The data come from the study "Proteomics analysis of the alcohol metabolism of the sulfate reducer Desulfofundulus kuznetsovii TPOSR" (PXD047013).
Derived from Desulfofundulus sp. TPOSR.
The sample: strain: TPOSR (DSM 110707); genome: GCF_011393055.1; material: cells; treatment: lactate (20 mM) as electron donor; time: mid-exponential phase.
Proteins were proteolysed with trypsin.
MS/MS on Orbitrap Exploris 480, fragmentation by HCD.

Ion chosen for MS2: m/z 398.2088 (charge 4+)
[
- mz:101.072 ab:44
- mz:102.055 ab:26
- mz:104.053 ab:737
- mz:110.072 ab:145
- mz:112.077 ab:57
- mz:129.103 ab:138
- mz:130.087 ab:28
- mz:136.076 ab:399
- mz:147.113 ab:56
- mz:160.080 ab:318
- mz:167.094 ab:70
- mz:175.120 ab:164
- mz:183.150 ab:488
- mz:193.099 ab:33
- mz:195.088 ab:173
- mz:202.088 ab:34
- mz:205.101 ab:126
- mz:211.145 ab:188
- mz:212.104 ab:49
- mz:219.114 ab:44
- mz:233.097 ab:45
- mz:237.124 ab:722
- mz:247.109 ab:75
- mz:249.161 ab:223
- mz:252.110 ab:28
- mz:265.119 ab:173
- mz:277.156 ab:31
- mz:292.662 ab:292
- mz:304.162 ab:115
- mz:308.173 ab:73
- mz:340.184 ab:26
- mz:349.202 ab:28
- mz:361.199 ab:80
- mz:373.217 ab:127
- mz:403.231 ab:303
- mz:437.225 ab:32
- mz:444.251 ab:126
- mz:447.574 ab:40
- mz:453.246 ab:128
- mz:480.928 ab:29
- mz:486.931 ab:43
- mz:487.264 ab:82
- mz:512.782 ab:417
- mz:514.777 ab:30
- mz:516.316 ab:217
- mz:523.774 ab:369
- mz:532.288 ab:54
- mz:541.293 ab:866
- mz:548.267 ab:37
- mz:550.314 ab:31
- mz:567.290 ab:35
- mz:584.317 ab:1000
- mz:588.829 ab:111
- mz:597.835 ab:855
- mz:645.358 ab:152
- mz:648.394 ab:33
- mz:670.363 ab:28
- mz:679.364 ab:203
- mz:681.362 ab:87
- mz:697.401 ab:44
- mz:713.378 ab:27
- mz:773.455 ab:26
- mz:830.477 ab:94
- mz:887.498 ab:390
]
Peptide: MTYIGHGGKEIVER
Reliability: confident, 99%
Modified residues: none
Chemical formula: C69H112N20O21S
Calculated monoisotopic mass: 1588.8032 Da
Precursor error: +1.8 ppm
Share of listed intensity explained: 66%
Bonds covered: 13 of 13
Residues the ladder does not order: none
Peak annotations:
* 102.055 = immonium E
* 104.053 = immonium M
* 110.072 = immonium H
* 136.076 = immonium Y
* 167.094 = int GH-CO
* 175.120 = y1
* 195.088 = int GH
* 205.101 = a2
* 233.097 = b2
* 237.124 = int TY-CO
* 247.109 = int TY-H2O
* 249.161 = int YI-CO
* 252.110 = int GHG
* 265.119 = int TY
* 277.156 = int YI
* 304.162 = y2
* 308.173 = int IGH
* 340.184 = y12⁴⁺
* 361.199 = y10³⁺
* 403.231 = y3
* 444.251 = y8²⁺
* 453.246 = y12³⁺
* 486.931 = y13³⁺
* 512.782 = y9²⁺
* 516.316 = y4
* 532.288 = y10-H2O²⁺
* 541.293 = y10²⁺
* 588.829 = y11-H2O²⁺
* 597.835 = y11²⁺
* 645.358 = y5
* 670.363 = y12-H2O²⁺
* 679.364 = y12²⁺
* 773.455 = y6
* 830.477 = y7
* 887.498 = y8